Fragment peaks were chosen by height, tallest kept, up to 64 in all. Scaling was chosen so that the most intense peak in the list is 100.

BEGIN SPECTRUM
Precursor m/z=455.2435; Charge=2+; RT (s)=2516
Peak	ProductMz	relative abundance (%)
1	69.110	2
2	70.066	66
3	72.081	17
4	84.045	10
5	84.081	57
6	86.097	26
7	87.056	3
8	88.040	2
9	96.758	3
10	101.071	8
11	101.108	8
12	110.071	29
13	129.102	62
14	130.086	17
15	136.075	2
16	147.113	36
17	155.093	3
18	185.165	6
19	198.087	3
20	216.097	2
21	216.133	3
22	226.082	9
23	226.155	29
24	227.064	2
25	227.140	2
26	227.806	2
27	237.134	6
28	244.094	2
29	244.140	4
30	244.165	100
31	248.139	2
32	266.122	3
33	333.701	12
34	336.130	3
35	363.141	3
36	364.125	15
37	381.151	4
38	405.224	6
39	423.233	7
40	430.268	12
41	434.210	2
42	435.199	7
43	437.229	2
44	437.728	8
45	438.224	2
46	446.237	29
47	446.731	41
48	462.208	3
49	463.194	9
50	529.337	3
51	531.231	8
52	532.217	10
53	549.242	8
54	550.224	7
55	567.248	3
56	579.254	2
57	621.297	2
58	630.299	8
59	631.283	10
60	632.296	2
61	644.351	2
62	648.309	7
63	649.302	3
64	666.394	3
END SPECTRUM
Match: QDHVSVPK
How sure: 0.99
Modified residues: none
Precursor mass error: +1.0 ppm
Backbone bonds with an ion: 6 of 7
Source protein: Aminopeptidase (TRIADDRAFT_63531, B3RHX6)
Location: 377-384
Observed mass: 908.472 Da
Residues whose order the peaks leave open: Q1-D2
Interpreted peaks:
147.113 y1
244.165 y2
430.268 y4
529.337 y5
666.394 y6
333.701 y6 2+
244.094 b2
381.151 b3
567.248 b5
129.102 y1-H2O
130.086 y1-NH3
226.155 y2-H2O
227.140 y2-NH3
226.082 b2-H2O
227.064 b2-NH3
363.141 b3-H2O
364.125 b3-NH3
462.208 b4-H2O
463.194 b4-NH3
549.242 b5-H2O
550.224 b5-NH3
648.309 b6-H2O
649.302 b6-NH3
101.071 a1
216.097 a2
446.237 precursor-H2O 2+
446.731 precursor-NH3 2+
237.134 internal-HV
423.233 internal-HVSV
70.066 imm(P)
72.081 imm(V)
84.045 imm(Q-NH3)
84.081 imm(K-NH3)
88.040 imm(D)
101.108 imm(K)
110.071 imm(H)

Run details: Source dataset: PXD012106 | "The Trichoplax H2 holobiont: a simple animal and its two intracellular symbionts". The sample is from Trichoplax sp. H2. Recorded for this sample: material: whole animals. Proteins were cut into peptides with trypsin. Mass spectrometer: Q Exactive. Fragmentation method: HCD.